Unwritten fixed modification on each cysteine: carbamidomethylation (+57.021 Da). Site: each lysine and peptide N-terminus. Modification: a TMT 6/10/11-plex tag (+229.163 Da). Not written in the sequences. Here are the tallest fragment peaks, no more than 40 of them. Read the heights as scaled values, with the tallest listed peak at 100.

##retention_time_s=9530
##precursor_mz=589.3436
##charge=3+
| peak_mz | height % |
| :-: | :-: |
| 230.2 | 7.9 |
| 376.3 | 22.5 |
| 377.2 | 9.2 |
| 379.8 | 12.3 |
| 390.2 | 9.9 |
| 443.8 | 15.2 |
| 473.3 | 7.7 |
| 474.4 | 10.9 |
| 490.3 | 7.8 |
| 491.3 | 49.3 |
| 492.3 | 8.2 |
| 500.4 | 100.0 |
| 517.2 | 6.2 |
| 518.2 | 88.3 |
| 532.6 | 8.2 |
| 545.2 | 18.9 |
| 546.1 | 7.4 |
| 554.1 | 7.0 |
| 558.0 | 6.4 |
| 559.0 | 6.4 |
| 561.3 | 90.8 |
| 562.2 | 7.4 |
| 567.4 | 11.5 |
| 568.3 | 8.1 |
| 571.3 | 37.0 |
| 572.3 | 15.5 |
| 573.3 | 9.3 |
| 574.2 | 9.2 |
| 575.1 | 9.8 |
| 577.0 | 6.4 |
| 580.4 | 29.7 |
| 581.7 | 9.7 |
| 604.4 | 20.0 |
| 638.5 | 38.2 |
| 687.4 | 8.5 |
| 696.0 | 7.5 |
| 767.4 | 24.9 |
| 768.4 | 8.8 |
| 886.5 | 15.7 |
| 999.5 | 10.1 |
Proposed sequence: GSLAEAQIYLDK
Probability correct: 99%
Calculated monoisotopic mass: 1765.0027 Da | Precursor error: +3.5 ppm | Protein match: Antiviral innate immune response effector IFIT1 (Ifit1, Q64282) | Protein positions: 106-117 | Measured neutral mass: 1765.009 Da
Fragment annotation: b8++ at 500.4, y2 at 491.3, b10++ at 638.5, y4 at 767.4, y1 at 376.3, y3 at 604.4, b7 at 886.5, b7++ at 443.8, b6++ at 379.8, y2-NH3 at 474.4, b8 at 999.5, y4 iso1 at 768.4, b5 at 687.4, y2 iso1 at 492.3, y2-H2O at 473.3, b11++ at 696.0

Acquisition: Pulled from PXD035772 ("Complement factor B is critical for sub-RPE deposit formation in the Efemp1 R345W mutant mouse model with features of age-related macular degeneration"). This sample is of Mus musculus origin. Peptides were generated by digestion with trypsin. Run on Orbitrap Fusion Lumos, fragmented with CID. Fragment tolerance: 0.5 m/z.